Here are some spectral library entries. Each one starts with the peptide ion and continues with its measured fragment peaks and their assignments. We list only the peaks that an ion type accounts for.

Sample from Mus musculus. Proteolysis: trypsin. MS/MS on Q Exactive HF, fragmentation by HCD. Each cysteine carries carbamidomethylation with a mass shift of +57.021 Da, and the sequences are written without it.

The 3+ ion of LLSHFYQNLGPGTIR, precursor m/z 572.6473
143.118=123 int. LG-CO
171.113=92 int. LG
173.128=119 int. LS-CO
175.119=240 y1
199.181=348 a2
201.124=113 int. LS
227.175=135 b2
272.167=346 y5++
446.270=163 y4
493.739=136 b8-NH3++
543.325=770 y5
600.346=1000 y6
713.431=116 y7
761.397=97 b6
1003.498=326 b8
Estimated confidence: very strong

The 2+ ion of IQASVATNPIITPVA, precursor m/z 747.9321
171.113=86 y2-H2O
189.124=131 y2
242.150=173 b2
286.176=1000 y3
298.176=107 int. TPV
313.187=100 b3
324.229=55 int. PII
325.188=91 int. NPI
387.225=367 y4
425.277=81 int. PIIT
710.445=75 y7
767.405=110 b8-H2O
768.396=75 b8-NH3
785.415=156 b8
995.552=65 b10
Estimated confidence: very strong